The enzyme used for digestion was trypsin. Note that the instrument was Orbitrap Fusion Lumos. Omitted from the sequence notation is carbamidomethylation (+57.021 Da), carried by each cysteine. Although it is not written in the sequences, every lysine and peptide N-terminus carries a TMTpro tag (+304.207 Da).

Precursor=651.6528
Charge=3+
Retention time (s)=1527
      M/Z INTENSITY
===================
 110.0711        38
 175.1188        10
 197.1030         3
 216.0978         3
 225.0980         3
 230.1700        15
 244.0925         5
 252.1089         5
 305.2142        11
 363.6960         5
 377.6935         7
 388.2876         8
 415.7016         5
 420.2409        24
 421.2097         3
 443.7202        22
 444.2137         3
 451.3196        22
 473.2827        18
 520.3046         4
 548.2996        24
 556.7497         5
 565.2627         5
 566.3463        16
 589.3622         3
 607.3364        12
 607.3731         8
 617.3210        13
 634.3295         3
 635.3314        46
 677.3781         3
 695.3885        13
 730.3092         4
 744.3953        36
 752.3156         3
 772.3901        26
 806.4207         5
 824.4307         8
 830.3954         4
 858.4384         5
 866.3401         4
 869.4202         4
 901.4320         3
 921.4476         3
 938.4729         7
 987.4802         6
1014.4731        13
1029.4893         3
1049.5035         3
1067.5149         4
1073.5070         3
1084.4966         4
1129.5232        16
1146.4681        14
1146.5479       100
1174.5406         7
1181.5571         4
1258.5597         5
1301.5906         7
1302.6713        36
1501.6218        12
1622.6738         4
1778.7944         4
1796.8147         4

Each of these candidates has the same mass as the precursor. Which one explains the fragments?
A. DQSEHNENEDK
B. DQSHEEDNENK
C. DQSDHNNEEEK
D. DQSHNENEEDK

Candidate D: DQSHNENEEDK.

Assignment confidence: confident
Labelled peaks: 110.0711 immonium H, 197.1030 int SH-CO, 216.0978 int QS, 225.0980 int SH, 244.0925 int NE, 252.1089 int HN, 305.2142 intact tag, 377.6935 b(4)-H2O^2, 420.2409 b(1), 443.7202 b(5)^2, 451.3196 y(1), 520.3046 a(2), 548.2996 b(2), 556.7497 b(7)-NH3^2, 565.2627 b(7)^2, 566.3463 y(2), 607.3364 a(3), 617.3210 b(3)-H2O, 635.3314 b(3), 677.3781 y(3)-H2O, 695.3885 y(3), 744.3953 a(4), 772.3901 b(4), 806.4207 y(4)-H2O, 824.4307 y(4), 921.4476 y(5)-NH3, 938.4729 y(5), 1049.5035 y(6)-H2O, 1067.5149 y(6), 1129.5232 b(7), 1181.5571 y(7), 1258.5597 b(8), 1301.5906 y(8)-NH3